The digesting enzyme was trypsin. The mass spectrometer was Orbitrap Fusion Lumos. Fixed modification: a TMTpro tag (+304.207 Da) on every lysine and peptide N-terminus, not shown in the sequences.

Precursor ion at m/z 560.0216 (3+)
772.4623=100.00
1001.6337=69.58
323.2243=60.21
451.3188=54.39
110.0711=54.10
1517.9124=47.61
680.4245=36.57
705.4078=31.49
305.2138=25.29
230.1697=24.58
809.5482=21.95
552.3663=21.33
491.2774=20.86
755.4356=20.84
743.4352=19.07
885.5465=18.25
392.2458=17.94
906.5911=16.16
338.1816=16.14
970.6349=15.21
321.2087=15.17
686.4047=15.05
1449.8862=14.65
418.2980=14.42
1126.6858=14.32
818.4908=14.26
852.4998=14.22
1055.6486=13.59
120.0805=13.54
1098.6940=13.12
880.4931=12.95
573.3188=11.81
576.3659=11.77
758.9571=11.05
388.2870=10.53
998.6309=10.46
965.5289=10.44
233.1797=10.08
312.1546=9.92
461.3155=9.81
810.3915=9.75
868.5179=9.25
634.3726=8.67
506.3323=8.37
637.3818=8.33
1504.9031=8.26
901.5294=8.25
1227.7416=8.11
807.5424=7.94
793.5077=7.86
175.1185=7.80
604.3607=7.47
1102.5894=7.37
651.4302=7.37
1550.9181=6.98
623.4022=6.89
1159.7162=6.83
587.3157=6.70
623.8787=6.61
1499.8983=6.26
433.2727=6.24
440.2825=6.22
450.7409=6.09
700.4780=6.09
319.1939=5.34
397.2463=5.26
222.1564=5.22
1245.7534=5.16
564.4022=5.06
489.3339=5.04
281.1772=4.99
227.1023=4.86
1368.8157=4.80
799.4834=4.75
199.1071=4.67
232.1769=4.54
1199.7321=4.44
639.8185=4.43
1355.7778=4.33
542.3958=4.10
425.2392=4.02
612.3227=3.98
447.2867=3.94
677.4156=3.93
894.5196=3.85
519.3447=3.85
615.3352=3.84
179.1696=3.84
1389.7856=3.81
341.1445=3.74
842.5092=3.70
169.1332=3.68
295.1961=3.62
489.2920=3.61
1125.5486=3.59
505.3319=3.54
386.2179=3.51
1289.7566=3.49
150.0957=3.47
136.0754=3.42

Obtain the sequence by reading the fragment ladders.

At charge 3+, a precursor m/z of 560.0216 gives a neutral mass of 1677.043 Da.

Take water plus a proton (19.018) as the start and read the y series from the C-terminus:
y1 451.3188: +432.3010 = K(+304.21)
y2 552.3663: +101.0475 = T
y3 623.4022: +71.0359 = A
y4 680.4245: +57.0223 = G
y5 793.5077: +113.0832 = L/I
y6 906.5911: +113.0834 = L/I
MH+ exceeds the last y ion by 771.46, corresponding to a gap, not read here

b series from the N-terminal end, starting value H+ (1.007):
b1 461.3155: +460.3082 = R with the terminal +304.21
b? 772.4623: +311.1468 = a gap, not read here
b? 885.5465: +113.0842 = L/I
b? 998.6309: +113.0844 = L/I
b? 1055.6486: +57.0177 = G
b? 1126.6858: +71.0372 = A
b? 1227.7416: +101.0558 = T
Subtract the last b ion from the whole peptide (MH+, less water): 432.30 = K(+304.21)

Reading, N- to C-terminus: R<311.1468>LLGATK (unresolved stretches are given as masses). Leu and Ile weigh the same, so both are written L.

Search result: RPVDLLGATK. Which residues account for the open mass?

311.1468: PVD, 311.148 by calculation
Its calculated mass is 1677.043 Da, and the precursor gives 1677.043.

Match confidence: confident
Annotated peaks:
451.3188 y1 +K
552.3663 y2 +T
623.4022 y3 +A
680.4245 y4 +G
793.5077 y5 +L
906.5911 y6 +L
461.3155 b1 +R
772.4623 b4 +PVD
885.5465 b5 +L
998.6309 b6 +L
1055.6486 b7 +G
1126.6858 b8 +A
1227.7416 b9 +T
1199.7321 y9-H2O
755.4356 b4-NH3
868.5179 b5-NH3
970.6349 a6
1098.6940 a8
312.1546 int PVD
425.2392 int PVDL
305.2138 intact tag